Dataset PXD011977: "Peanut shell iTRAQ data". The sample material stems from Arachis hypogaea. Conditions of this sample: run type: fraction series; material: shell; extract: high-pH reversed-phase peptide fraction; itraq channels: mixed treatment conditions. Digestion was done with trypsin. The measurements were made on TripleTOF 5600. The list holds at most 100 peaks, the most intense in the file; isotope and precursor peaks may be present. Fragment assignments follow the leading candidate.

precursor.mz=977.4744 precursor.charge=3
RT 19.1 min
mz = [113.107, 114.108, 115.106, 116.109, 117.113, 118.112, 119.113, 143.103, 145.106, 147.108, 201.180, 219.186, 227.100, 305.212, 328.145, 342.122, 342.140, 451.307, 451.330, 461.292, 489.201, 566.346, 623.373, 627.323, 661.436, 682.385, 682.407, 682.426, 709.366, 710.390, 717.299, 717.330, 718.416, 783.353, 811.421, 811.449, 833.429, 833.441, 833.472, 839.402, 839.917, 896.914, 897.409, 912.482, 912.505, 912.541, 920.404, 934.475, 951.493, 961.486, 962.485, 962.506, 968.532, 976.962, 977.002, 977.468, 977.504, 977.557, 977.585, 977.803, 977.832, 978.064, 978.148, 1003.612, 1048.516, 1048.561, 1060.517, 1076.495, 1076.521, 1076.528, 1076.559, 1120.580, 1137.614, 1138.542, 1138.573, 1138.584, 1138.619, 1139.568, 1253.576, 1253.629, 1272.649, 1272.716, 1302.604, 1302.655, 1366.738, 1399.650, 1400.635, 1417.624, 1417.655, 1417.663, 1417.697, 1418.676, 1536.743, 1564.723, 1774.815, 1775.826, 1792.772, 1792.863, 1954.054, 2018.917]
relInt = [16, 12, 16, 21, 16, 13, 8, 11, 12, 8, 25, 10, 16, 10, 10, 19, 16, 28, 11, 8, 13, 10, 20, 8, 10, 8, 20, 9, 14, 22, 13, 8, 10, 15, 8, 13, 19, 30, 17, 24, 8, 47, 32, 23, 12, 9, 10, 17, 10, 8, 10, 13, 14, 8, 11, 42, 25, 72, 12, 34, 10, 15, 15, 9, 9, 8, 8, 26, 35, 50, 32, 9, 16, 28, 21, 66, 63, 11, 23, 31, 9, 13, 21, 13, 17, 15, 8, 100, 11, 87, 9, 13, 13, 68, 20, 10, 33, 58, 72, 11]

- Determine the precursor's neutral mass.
  By the relation M = (m/z − 1.00728) × 3, M is 2929.401 Da.

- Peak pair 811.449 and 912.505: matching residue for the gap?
  The spacing comes out at 101.056. That corresponds to threonine (T), residue mass 101.048.

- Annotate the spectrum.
  113.107: reporter ion
114.108: reporter ion
115.106: reporter ion
116.109: reporter ion
117.113: reporter ion
118.112: reporter ion
119.113: reporter ion
305.212: cleaved tag
489.201: int(PEDF)
566.346: y2
623.373: y3
627.323: y9++
710.390: y4
718.416: b4
811.449: y5
833.441: b5
839.402: b12++
896.914: b13++
897.409: b13++ isotope
912.505: y6
962.485: b6
1076.528: b7
1120.580: y8-H2O
1138.584: y8
1253.629: y9
1302.604: b9
1399.650: b10-H2O
1400.635: b10-NH3
1417.655: b10
1564.723: b11
1774.815: b13-H2O
1775.826: b13-H2O isotope
1792.863: b13
2018.917: b15

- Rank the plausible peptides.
  [+304.2054]-RGAEDENPEDFIDPETTSGDK[+304.2054] (prob. 99%)

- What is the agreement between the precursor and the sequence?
  Theory gives m/z 977.4752; the error is then -0.8 ppm.

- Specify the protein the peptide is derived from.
  Valine--tRNA ligase, mitochondrial (Ahy_A10g047195, A0A445B1V1), residues 62 to 82; it is shared, with other genes numbering 1.